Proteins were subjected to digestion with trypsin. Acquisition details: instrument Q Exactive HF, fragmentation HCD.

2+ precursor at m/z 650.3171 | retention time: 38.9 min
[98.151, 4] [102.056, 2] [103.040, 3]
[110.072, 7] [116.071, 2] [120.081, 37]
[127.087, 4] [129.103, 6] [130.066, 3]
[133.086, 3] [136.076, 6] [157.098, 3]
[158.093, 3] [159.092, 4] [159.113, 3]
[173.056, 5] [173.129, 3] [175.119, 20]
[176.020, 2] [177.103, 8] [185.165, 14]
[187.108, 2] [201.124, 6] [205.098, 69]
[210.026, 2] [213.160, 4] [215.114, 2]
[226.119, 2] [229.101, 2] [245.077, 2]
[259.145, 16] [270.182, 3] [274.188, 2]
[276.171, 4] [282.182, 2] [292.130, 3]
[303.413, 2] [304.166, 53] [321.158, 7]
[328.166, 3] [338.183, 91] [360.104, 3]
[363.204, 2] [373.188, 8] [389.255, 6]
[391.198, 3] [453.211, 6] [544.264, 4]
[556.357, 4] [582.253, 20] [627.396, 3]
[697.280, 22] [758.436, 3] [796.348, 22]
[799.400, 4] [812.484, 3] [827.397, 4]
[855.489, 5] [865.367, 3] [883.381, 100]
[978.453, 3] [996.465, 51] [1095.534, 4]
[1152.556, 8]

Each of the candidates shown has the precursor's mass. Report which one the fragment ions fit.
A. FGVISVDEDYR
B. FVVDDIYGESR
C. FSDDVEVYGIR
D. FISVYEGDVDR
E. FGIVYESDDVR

A; FGVISVDEDYR.

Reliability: 99%
Fragment annotation: y_7 883.381, y_2 338.183, b_2 205.098, b_3 304.166, y_8 996.465, immonium F 120.081, y_5 697.280, y_6 796.348, y_4 582.253, y_1 175.119, internal-VI-CO 185.165, a_2 177.103, y_10 1152.556, y_2-NH3 321.158, y_3 453.211, internal-IS 201.124, internal-GV-CO 129.103, immonium Y 136.076, internal-VI 213.160, a_3 276.171, y_9 1095.534, internal-DED 360.104, y_1-NH3 158.093, y_7-H2O 865.367, y_8-H2O 978.453, internal-GV 157.098, internal-IS-CO 173.129, internal-SV-CO 159.113, internal-GVI 270.182, internal-DE 245.077, internal-SV 187.108, immonium E 102.056